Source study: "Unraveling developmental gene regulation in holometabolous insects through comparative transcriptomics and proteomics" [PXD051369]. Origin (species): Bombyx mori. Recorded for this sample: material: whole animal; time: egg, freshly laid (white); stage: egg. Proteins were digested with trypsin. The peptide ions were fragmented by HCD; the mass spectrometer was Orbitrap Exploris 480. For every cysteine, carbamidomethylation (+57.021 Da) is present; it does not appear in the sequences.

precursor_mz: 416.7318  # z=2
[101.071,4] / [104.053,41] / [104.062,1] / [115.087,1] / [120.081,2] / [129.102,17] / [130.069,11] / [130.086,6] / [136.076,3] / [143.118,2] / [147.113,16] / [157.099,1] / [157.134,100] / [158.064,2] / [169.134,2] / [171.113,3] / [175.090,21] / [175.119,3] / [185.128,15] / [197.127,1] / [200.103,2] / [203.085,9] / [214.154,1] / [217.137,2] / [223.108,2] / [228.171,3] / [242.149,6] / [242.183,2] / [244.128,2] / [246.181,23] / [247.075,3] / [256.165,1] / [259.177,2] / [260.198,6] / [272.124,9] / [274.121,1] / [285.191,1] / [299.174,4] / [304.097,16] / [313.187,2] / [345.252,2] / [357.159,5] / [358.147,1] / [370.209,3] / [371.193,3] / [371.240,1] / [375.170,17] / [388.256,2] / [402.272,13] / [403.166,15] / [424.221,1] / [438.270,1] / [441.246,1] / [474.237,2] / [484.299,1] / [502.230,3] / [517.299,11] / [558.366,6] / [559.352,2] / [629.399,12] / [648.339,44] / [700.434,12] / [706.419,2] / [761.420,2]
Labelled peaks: y(1) +K = 147.113; y(2) +V = 246.181; y(3) +V = 345.252; y(4) +G = 402.272; y(5) +D = 517.299; y(6) +M = 648.339; y(7) +I = 761.420; b(2) +AI = 185.128; y(1)-H2O = 129.102; y(1)-NH3 = 130.086; y(2)-H2O = 228.171; a(2) = 157.134; internal-GV = 157.099; internal-MD = 247.075; internal-GVV = 256.165; internal-DGV = 272.124; internal-MDG = 304.097; internal-DGVV = 371.193; internal-MDGV = 403.166; imm. M = 104.053
Ranking:
- AIMDGVVK (near certain)
Formula: C36H65N9O11S | Calculated mass: 831.4524 Da | Precursor mass error: -4.1 ppm | Bonds covered: 7 of 7 | Neutral mass: 831.449 Da